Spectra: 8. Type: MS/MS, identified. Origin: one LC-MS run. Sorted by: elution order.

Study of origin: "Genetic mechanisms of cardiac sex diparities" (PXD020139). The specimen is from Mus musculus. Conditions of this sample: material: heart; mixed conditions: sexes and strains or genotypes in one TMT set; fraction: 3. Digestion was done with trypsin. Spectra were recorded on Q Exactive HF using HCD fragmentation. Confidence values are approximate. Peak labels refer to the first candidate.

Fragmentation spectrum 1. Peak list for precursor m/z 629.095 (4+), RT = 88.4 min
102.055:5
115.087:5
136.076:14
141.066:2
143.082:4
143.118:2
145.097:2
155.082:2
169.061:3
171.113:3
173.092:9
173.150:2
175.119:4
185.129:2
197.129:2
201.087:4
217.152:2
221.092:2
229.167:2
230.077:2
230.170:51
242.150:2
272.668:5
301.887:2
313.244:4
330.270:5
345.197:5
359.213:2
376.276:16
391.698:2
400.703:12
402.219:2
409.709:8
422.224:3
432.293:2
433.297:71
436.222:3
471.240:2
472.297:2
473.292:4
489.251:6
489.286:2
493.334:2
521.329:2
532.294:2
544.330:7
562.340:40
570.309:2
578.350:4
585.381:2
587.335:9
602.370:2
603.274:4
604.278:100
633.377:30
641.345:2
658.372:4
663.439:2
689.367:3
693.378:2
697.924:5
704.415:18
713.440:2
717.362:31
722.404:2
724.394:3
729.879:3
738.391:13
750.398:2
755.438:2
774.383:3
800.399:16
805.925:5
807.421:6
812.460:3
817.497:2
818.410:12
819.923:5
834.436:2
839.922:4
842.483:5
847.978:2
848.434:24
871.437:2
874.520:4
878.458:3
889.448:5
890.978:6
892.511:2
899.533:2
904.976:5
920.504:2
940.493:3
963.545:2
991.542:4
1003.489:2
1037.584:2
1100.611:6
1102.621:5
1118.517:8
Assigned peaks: y1 +K[+229.1629] at 376.276, y2 +G at 433.297, y2 2+ at 217.152, y3 +E at 562.340, y4 +A at 633.377, y5 +A at 704.415, y6 +L at 817.497, y7 +G at 874.520, y8 +Y at 1037.584, y9 2+ +K[+229.1629] at 697.924, y10 2+ +D at 755.438, y11 2+ +N at 812.460, y12 2+ +A at 847.978, b1 +[+229.1629]-D at 345.197, b2 +G at 402.219, b3 +S at 489.251, b4 +D at 604.278, b5 +I at 717.362, b6 +T at 818.410, b7 +A at 889.448, b8 +N at 1003.489, b9 +D at 1118.517, b10 2+ +K[+229.1629] at 738.391, b11 2+ +Y at 819.923, b12 2+ +G at 848.434, b13 2+ +L at 904.976, b14 2+ +A at 940.493, y3-H2O at 544.330, y3-H2O 2+ at 272.668, b3-H2O at 471.240, b6-H2O at 800.399, b7-H2O at 871.437, b10-NH3 2+ at 729.879, b12-NH3 2+ at 839.922, a5 at 689.367, internal AA-CO at 115.087, internal AA at 143.082, internal GL-CO at 143.118, internal TA-CO at 145.097, internal TA-H2O at 155.082, internal GL at 171.113, internal TA at 173.092, internal LA at 185.129, internal AE at 201.087, internal YG at 221.092, internal ND at 230.077, internal GLA at 242.150, internal DK[+229.1629] at 473.292, internal K[+229.1629]Y-CO at 493.334, internal K[+229.1629]Y at 521.329, internal K[+229.1629]YG at 578.350, internal NDK[+229.1629] at 587.335, internal ANDK[+229.1629] at 658.372, internal DK[+229.1629]YG at 693.378, internal NDK[+229.1629]Y at 750.398, Imm-E at 102.055, Imm-Y at 136.076, intact tag at 230.170
Proposed peptides:
1. [+229.1629]-DGSDITANDK[+229.1629]YGLAAEGK[+229.1629] at M+1, probability 99%
Monoisotopic mass: 2511.3425 Da | Bond coverage: 17 of 17 | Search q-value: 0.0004 | Measured neutral mass: 2512.351 Da (M+1 peak)

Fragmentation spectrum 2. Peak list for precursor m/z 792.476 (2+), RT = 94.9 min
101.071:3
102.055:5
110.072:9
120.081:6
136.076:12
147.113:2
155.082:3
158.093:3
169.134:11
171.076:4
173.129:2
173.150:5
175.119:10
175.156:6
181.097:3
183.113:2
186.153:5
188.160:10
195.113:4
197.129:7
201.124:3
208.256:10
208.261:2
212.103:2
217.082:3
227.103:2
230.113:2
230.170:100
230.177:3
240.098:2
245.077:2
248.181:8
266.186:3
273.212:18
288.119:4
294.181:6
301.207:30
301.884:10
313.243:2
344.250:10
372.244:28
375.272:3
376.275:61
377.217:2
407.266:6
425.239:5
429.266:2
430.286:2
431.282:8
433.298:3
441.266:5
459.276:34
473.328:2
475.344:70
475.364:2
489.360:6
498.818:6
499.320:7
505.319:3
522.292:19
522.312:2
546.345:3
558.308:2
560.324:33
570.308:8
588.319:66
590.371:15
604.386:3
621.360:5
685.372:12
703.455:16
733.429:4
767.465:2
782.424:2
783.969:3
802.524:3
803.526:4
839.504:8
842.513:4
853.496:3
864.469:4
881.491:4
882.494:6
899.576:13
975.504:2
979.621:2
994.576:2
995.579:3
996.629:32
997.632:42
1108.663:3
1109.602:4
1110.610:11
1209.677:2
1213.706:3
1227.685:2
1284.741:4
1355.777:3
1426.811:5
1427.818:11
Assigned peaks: y1 +K[+229.1629] at 376.275, y2 +V at 475.344, y3 +D at 590.371, y4 +L at 703.455, y5 +V at 802.524, y6 +P at 899.576, y7 +P at 996.629, y7 2+ at 498.818, b1 +[+229.1629]-A at 301.207, b2 +A at 372.244, b3 +S at 459.276, b4 +E at 588.319, b5 +P at 685.372, b6 +P at 782.424, b7 +V at 881.491, b8 +L at 994.576, b9 +D at 1109.602, b3-H2O at 441.266, b4-H2O at 570.308, a1 at 273.212, a2 at 344.250, a3 at 431.282, a4 at 560.324, a7 at 853.496, internal PV-CO at 169.134, internal PP at 195.113, internal PV at 197.129, internal SE at 217.082, internal EP at 227.103, internal ASE at 288.119, internal PPV at 294.181, internal PPVL at 407.266, internal PVLD at 425.239, internal PPVLD at 522.292, internal PPVLDV at 621.360, Imm-E at 102.055, intact tag at 230.170, y7 2+ isotope at 499.320
Proposed peptides:
1. [+229.1629]-AASEPPVLDVK[+229.1629], probability 99%
Monoisotopic mass: 1582.9336 Da | Bond coverage: 10 of 10 | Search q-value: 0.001 | Measured neutral mass: 1582.937 Da

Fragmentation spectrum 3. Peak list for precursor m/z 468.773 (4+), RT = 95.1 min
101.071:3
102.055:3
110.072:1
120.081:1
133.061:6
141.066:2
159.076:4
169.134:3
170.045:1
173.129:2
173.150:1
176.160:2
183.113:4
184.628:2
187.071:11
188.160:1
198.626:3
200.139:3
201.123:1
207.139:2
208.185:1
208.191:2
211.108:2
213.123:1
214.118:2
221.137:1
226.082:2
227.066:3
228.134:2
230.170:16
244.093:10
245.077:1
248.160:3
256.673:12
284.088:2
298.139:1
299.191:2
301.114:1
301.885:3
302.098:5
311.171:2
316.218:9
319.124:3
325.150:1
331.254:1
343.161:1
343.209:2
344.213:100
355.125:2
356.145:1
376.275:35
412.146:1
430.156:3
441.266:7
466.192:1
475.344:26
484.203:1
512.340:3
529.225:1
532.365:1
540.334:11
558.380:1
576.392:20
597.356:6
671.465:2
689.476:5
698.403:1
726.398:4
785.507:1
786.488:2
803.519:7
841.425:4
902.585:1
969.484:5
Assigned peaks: y1 +K[+229.1629] at 376.275, y2 +V at 475.344, y3 +T at 576.392, y4 +L at 689.476, y5 +N at 803.519, y6 +V at 902.585, b1 +[+229.1629]-N at 344.213, b2 +P at 441.266, b3 +V at 540.334, b4 +G at 597.356, b5 +E at 726.398, b6 +D at 841.425, b7 +Q at 969.484, y3-H2O at 558.380, y4-H2O at 671.465, y5-H2O at 785.507, y5-NH3 at 786.488, a1 at 316.218, a3 at 512.340, a5 at 698.403, internal GE-CO at 159.076, internal TV-CO at 173.129, internal TV-H2O at 183.113, internal GE at 187.071, internal QV-CO at 200.139, internal TV at 201.123, internal VN at 214.118, internal ED-H2O at 227.066, internal QV at 228.134, internal DQ at 244.093, internal ED at 245.077, internal GED-H2O at 284.088, internal GED at 302.098, internal DQV at 343.161, internal GEDQ at 430.156, Imm-Q at 101.071, Imm-E at 102.055, intact tag at 230.170
Proposed peptides:
1. [+229.1629]-NPVGEDQVNLTVK[+229.1629] at M+1, probability 99%
Monoisotopic mass: 1870.0566 Da | Bond coverage: 12 of 12 | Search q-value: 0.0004 | Measured neutral mass: 1871.063 Da (M+1 peak)

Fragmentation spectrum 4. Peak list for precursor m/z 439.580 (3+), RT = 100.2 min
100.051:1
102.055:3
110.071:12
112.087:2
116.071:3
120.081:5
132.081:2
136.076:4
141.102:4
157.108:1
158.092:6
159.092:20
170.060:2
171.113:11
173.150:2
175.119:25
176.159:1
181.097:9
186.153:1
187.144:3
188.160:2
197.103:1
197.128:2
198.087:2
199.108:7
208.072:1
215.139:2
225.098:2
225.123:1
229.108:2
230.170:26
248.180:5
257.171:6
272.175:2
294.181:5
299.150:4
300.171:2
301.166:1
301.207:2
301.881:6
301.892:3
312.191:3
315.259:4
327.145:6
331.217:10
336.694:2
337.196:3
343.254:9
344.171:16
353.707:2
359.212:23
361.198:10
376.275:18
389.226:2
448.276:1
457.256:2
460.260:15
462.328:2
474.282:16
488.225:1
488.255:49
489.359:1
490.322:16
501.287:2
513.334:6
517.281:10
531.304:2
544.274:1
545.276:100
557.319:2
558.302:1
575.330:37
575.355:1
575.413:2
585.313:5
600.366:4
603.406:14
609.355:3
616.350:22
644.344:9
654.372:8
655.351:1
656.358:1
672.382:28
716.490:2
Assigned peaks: y1 +R at 175.119, y2 +W at 361.198, y3 +L at 474.282, y4 +T at 575.330, y5 +P at 672.382, y5 2+ at 336.694, b1 +[+229.1629]-E at 359.212, b2 +E at 488.255, b3 +G at 545.276, b4 +V at 644.344, y1-H2O at 157.108, y1-NH3 at 158.092, y2-NH3 at 344.171, y3-NH3 at 457.256, y4-H2O at 557.319, y4-NH3 at 558.302, y5-H2O at 654.372, y5-NH3 at 655.351, a1 at 331.217, a2 at 460.260, a3 at 517.281, a4 at 616.350, internal PT-CO at 171.113, internal PT-H2O at 181.097, internal TL-CO at 187.144, internal VP at 197.128, internal PT at 199.108, internal TL at 215.139, internal LW-CO at 272.175, internal PTL-H2O at 294.181, internal LW at 300.171, internal PTL at 312.191, Imm-E at 102.055, Imm-R-NH3 at 112.087, Imm-W at 159.092, intact tag at 230.170, y5 2+ isotope at 337.196, y5-NH3 isotope at 656.358
Proposed peptides:
1. [+229.1629]-EEGVPTLWR at M+1, probability 99%
Monoisotopic mass: 1314.7135 Da | Bond coverage: 8 of 8 | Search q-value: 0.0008 | Measured neutral mass: 1315.718 Da (M+1 peak)

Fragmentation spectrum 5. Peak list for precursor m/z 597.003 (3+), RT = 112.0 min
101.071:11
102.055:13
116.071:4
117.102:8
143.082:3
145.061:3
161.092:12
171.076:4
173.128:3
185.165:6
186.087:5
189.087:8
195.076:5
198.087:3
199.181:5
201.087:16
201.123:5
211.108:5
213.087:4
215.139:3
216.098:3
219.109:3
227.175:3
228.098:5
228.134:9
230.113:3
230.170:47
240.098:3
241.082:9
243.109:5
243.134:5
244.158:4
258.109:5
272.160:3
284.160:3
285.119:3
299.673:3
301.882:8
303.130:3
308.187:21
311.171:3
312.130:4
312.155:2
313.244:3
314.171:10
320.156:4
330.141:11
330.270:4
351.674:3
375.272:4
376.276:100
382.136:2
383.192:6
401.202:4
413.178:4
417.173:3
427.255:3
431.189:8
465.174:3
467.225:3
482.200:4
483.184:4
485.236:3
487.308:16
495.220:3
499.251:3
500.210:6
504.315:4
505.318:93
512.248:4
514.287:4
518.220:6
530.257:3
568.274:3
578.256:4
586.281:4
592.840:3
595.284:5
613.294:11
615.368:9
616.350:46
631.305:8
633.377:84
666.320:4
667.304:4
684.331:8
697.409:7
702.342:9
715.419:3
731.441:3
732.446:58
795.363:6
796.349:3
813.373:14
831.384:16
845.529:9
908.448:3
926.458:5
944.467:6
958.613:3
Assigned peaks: y1 +K[+229.1629] at 376.276, y2 +E at 505.318, y3 +Q at 633.377, y4 +V at 732.446, y5 +I at 845.529, y6 +L at 958.613, b2 +TS at 189.087, b4 +GG at 303.130, b5 +Q at 431.189, b6 +S at 518.220, b7 +L at 631.305, b8 +A at 702.342, b9 +E at 831.384, b10 +L at 944.467, y2-H2O at 487.308, y2-H2O 2+ at 244.158, y3-H2O at 615.368, y3-NH3 at 616.350, y3-H2O 2+ at 308.187, y4-NH3 at 715.419, b2-H2O at 171.076, b3-H2O at 228.098, b4-H2O at 285.119, b5-H2O at 413.178, b6-H2O at 500.210, b7-H2O at 613.294, b8-H2O at 684.331, b9-H2O at 813.373, b10-H2O at 926.458, a2 at 161.092, internal SG at 145.061, internal SL-CO at 173.128, internal GQ at 186.087, internal QS-H2O at 198.087, internal LI-CO at 199.181, internal AE at 201.087, internal SL at 201.123, internal EL-CO at 215.139, internal QS at 216.098, internal LI at 227.175, internal VQ at 228.134, internal QE-CO at 230.113, internal QE-H2O at 240.098, internal GGQ at 243.109, internal EL at 243.134, internal QE at 258.109, internal SLA at 272.160, internal LAE at 314.171, internal SGGQ at 330.141, internal SLAE at 401.202, internal LAEL at 427.255, Imm-Q at 101.071, Imm-E at 102.055, intact tag at 230.170
Proposed peptides:
1. TSGGQSLAELIVQEK[+229.1629], probability 99%
Monoisotopic mass: 1787.9832 Da | Bond coverage: 12 of 14 | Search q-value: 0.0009 | Measured neutral mass: 1787.987 Da

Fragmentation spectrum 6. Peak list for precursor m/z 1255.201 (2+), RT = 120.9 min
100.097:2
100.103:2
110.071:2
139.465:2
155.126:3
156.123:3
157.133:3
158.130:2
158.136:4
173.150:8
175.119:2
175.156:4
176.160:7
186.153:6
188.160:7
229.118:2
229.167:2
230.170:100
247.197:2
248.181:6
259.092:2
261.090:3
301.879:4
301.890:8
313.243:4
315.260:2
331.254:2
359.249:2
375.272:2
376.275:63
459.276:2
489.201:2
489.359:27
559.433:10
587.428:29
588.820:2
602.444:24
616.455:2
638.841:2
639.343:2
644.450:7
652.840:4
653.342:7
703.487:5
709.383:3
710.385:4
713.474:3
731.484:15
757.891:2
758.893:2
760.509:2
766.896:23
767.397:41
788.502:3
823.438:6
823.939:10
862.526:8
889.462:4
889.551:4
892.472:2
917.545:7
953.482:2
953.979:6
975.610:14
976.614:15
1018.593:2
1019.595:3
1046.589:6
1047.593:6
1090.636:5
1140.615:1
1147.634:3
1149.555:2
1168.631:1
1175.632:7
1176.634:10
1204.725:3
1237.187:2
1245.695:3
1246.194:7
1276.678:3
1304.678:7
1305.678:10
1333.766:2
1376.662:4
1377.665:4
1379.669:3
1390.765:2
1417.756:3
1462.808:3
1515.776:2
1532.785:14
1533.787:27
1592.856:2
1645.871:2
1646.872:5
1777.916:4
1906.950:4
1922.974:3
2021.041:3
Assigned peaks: y1 +K[+229.1629] at 376.275, y2 +L at 489.359, y3 +L at 602.444, y5 +ME at 862.526, y6 +I at 975.610, y7 +D at 1090.636, b1 +[+229.1629]-K[+229.1629] at 587.428, b2 +G at 644.450, b3 +S at 731.484, b4 +G at 788.502, b5 +E at 917.545, b6 +E at 1046.589, b7 +E at 1175.632, b8 +E at 1304.678, b8 2+ at 652.840, b9 +I at 1417.756, b9 2+ at 709.383, b10 +D at 1532.785, b10 2+ at 766.896, b11 +I at 1645.871, b11 2+ at 823.438, b13 2+ +ME at 953.482, y1-NH3 at 359.249, b3-H2O at 713.474, b10-H2O 2+ at 757.891, a1 at 559.433, a2 at 616.455, a3 at 703.487, a4 at 760.509, a5 at 889.551, a6 at 1018.593, a7 at 1147.634, a8 at 1276.678, prec-NH3 2+ at 1245.695, internal ID at 229.118, internal EE at 259.092, internal ME at 261.090, internal DIME at 489.201, intact tag at 230.170, b8 2+ isotope at 653.342, b10 2+ isotope at 767.397, b11 2+ isotope at 823.939, b13 2+ isotope at 953.979, y6 isotope at 976.614, a6 isotope at 1019.595, b6 isotope at 1047.593, b7 isotope at 1176.634, prec-NH3 2+ isotope at 1246.194, b8 isotope at 1305.678, b10 isotope at 1533.787, b11 isotope at 1646.872
Proposed peptides:
1. [+229.1629]-K[+229.1629]GSGEEEEIDIMELLK[+229.1629] at M+2, probability 99%
Monoisotopic mass: 2506.3809 Da | Bond coverage: 14 of 15 | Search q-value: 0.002 | Measured neutral mass: 2508.387 Da (M+2 peak)

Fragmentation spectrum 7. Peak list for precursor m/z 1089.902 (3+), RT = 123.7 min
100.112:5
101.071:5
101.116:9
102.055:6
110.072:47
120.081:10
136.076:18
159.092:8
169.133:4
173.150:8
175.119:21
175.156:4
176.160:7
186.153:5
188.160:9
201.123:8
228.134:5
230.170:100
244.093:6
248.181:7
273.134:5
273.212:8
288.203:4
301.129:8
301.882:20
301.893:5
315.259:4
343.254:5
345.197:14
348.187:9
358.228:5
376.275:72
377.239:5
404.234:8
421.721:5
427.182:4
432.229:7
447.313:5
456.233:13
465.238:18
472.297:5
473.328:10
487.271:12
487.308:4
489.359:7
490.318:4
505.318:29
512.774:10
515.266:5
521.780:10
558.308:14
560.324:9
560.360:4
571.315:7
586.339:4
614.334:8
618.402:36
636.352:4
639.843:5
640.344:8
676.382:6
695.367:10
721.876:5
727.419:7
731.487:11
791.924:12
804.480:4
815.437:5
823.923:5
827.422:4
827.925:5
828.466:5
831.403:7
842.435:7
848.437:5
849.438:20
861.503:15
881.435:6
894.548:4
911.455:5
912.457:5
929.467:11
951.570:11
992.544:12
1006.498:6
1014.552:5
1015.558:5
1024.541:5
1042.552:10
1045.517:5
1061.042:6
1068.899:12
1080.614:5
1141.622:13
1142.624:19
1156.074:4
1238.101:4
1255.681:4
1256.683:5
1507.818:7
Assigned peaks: y1 +K[+229.1629] at 376.275, y2 +E at 505.318, y3 +L at 618.402, y4 +W at 804.480, y5 +G at 861.503, y6 +M at 992.544, y12 2+ at 849.438, b1 +[+229.1629]-Q at 358.228, b2 +E at 487.271, b3 +A at 558.308, b4 +H at 695.367, b4 2+ at 348.187, b5 +F at 842.435, b5 2+ at 421.721, b6 +S at 929.467, b6 2+ at 465.238, b7 +L at 1042.552, b7 2+ at 521.780, b8 +V at 1141.622, b8 2+ at 571.315, b9 2+ +H at 639.843, y2-H2O at 487.308, b6-H2O at 911.455, b6-H2O 2+ at 456.233, b7-H2O at 1024.541, b7-H2O 2+ at 512.774, b13-NH3 2+ at 827.422, a7 at 1014.552, internal SL at 201.123, internal NI at 228.134, internal HY-CO at 273.134, internal HY at 301.129, Imm-Q at 101.071, Imm-E at 102.055, Imm-H at 110.072, Imm-F at 120.081, Imm-Y at 136.076, Imm-W at 159.092, intact tag at 230.170, b9 2+ isotope at 640.344, b13-NH3 2+ isotope at 827.925, b6-H2O isotope at 912.457, a7 isotope at 1015.558, b8 isotope at 1142.624
Proposed peptides:
1. [+229.1629]-QEAHFSLVHYAGTVDYNIMGWLEK[+229.1629] at M+1, probability 98%
Monoisotopic mass: 3265.6636 Da | Bond coverage: 16 of 23 | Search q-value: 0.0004 | Measured neutral mass: 3266.684 Da (M+1 peak)

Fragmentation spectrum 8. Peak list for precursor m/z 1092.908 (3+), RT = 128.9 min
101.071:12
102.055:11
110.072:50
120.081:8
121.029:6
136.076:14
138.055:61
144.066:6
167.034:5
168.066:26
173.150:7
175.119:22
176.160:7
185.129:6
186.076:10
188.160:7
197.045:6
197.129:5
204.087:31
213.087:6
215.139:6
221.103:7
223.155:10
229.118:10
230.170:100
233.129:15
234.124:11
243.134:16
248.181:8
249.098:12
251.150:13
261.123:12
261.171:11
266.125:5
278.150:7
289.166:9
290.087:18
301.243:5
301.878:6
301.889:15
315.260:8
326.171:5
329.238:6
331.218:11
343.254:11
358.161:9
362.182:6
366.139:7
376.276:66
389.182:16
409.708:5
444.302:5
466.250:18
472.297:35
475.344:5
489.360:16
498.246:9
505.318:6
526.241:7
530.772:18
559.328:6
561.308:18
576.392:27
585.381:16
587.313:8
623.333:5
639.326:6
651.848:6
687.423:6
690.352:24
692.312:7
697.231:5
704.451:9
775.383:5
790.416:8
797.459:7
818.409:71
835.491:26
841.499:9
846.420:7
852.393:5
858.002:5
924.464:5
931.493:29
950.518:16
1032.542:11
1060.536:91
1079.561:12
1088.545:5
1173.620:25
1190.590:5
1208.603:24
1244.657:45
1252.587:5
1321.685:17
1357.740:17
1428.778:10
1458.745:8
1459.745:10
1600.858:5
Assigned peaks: y1 +K[+229.1629] at 376.276, y2 +L at 489.360, y3 +S at 576.392, y4 +Q at 704.451, y5 +M at 835.491, y6 +D at 950.518, y7 +E at 1079.561, y8 +E at 1208.603, y9 +L at 1321.685, y10 +H at 1458.745, b1 +[+229.1629]-T at 331.218, b3 +TE at 561.308, b4 +E at 690.352, b5 +Q at 818.409, b6 +L at 931.493, b7 +E at 1060.536, b8 +I at 1173.620, b9 +A at 1244.657, b10 +L at 1357.740, b11 +A at 1428.778, y4-NH3 at 687.423, y8-H2O at 1190.590, a5 at 790.416, a7 at 1032.542, internal IA at 185.129, internal LE-CO at 215.139, internal HL-CO at 223.155, internal PY-CO at 233.129, internal LE at 243.134, internal HL at 251.150, internal PY at 261.123, internal QH at 266.125, internal PYQ at 389.182, internal PYQH at 526.241, internal PYQHL at 639.326, Imm-Q at 101.071, Imm-E at 102.055, Imm-H at 110.072, Imm-Y at 136.076, intact tag at 230.170, y10 isotope at 1459.745
Proposed peptides:
1. [+229.1629]-TTEEQLEIALAPYQHLEEDMQSLK[+229.1629] at M+2, probability 98%
Monoisotopic mass: 3273.6845 Da | Bond coverage: 20 of 23 | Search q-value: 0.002 | Measured neutral mass: 3275.702 Da (M+2 peak)